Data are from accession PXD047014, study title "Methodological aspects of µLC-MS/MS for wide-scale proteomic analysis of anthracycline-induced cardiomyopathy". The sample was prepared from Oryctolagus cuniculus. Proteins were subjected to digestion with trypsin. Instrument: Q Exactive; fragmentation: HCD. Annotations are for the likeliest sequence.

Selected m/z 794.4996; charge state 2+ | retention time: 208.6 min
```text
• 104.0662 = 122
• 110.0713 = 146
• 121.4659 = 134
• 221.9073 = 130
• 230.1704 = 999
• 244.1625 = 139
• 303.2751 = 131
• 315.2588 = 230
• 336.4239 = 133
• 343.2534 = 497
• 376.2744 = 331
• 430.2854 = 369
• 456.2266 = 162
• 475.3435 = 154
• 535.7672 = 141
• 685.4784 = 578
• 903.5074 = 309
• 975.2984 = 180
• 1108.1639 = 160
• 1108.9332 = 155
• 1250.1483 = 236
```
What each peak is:
* 376.2744 = y1 +K[+229.1629]
* 475.3435 = y2 +V
* 685.4784 = y4 +PL
* 343.2534 = b1 +[+229.1629]-I
* 430.2854 = b2 +S
* 903.5074 = b7
* 315.2588 = a1
* 230.1704 = cleaved tag
Matches:
1. [+229.1629]-ISPGAFTPLVK[+229.1629] (0.99)
PTMs: a TMT 6/10/11-plex tag on the N-terminus and a TMT 6/10/11-plex tag on K11
Molecular formula: C70[13C]8H128N14[15N]2O18
Theoretical neutral mass: 1586.9802 Da
Mass error: +2.8 ppm
Intensity explained: 64%
Bond coverage: 5 of 10
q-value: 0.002
Source protein: Decorin (DCN, Q28888)
Taxon: Oryctolagus cuniculus
Order not fixed by the main ion series: P3-T7, P8-L9